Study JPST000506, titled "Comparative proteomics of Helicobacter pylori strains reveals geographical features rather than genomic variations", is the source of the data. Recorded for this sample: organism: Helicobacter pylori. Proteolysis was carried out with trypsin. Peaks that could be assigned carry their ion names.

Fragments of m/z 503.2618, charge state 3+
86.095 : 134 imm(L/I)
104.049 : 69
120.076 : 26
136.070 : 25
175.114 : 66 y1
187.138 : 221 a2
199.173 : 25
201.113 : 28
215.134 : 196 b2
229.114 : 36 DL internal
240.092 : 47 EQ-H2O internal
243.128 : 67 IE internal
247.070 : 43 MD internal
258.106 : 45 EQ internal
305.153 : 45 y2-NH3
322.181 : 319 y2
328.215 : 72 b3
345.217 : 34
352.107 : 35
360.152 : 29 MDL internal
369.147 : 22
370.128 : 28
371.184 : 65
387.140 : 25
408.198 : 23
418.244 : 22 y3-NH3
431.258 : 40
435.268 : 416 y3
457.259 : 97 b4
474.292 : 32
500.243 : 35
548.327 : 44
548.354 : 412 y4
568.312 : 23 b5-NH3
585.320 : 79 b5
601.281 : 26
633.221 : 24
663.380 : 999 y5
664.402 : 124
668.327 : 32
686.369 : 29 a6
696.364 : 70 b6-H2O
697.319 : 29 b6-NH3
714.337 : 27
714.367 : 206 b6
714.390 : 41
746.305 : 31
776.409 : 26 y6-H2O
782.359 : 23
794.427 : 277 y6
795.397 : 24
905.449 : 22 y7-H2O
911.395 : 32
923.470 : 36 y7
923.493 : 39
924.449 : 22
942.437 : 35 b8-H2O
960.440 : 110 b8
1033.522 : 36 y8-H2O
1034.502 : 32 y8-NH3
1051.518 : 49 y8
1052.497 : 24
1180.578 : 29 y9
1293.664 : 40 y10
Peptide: TIIEQEMDLLFR (firm, 99%)
Chemical formula: C67H110N16O21S | Theoretical neutral mass: 1506.7752 Da | Explained intensity: 81% | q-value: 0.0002 | Protein: Trigger factor (tig, P56420) | Organism: Helicobacter pylori | Neutral mass: 1506.764 Da